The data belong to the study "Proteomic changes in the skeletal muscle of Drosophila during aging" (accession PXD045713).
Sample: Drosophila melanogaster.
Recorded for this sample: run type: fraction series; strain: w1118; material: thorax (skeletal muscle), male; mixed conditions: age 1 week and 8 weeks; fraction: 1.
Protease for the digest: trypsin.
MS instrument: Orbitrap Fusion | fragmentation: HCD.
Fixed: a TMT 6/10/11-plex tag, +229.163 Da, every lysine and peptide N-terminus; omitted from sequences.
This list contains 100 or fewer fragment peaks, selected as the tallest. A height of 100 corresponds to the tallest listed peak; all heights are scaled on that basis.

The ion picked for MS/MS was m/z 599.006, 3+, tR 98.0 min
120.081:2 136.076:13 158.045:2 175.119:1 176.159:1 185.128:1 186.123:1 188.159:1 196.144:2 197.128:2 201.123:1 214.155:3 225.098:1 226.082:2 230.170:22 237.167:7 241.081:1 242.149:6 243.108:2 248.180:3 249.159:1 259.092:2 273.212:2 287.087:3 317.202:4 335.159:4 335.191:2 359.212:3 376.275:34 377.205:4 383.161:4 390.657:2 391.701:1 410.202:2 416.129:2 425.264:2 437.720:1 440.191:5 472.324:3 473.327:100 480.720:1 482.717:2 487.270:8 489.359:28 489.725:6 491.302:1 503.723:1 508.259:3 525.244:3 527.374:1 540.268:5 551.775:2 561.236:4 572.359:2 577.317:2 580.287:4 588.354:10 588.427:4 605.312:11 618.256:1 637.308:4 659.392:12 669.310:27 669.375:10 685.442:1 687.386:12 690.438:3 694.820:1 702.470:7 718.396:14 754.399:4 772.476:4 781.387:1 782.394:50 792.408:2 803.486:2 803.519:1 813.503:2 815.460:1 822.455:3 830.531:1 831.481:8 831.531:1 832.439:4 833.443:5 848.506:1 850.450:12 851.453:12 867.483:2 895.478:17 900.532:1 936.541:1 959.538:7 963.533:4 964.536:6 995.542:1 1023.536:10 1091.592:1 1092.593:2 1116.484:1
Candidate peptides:
  M[Oxidation]YELIQIADPK (99%)
Elemental formula: C76[13C]8H137N15[15N]2O23S
Bonds covered: 10 of 10
Observed mass: 1793.996 Da
Peak identities: 376.275: y1 | 473.327: y2 | 237.167: y2^2 | 588.354: y3 | 659.392: y4 | 772.476: y5 | 900.532: y6 | 377.205: b1 | 540.268: b2 | 669.310: b3 | 782.394: b4 | 895.478: b5 | 1023.536: b6 | 605.312: b3-CH4SO | 718.396: b4-CH4SO | 831.481: b5-CH4SO | 959.538: b6-CH4SO | 754.399: a4 | 867.483: a5 | 995.542: a6 | 185.128: IA internal | 214.155: IQ-CO internal | 242.149: IQ internal | 136.076: imm Y | 230.170: cleaved tag